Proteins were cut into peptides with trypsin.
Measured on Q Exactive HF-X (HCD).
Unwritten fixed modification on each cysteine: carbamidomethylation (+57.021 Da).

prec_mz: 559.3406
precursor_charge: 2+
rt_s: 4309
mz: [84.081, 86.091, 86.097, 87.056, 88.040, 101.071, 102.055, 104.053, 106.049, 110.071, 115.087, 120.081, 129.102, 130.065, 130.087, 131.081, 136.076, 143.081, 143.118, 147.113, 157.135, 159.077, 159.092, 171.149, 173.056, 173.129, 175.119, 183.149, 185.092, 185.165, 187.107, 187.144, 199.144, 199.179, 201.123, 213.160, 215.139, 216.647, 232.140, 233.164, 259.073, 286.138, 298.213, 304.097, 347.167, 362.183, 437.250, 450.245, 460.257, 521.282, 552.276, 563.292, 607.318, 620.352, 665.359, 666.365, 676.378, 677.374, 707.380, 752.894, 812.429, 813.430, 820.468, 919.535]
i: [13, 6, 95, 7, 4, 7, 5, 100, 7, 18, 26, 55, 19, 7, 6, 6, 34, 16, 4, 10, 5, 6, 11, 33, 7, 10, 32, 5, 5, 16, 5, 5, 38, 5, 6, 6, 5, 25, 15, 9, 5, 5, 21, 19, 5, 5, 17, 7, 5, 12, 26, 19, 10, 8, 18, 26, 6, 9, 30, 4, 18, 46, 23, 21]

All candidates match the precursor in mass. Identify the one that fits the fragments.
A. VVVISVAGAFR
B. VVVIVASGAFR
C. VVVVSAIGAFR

Answer: A

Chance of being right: 0.99
Interpreted peaks: 86.097 L/I immonium; 120.081 F immonium; 171.149 a2; 175.119 y1; 199.144 b2; 298.213 b3; 450.245 y4; 521.282 y5; 620.352 y6; 707.380 y7; 820.468 y8; 919.535 y9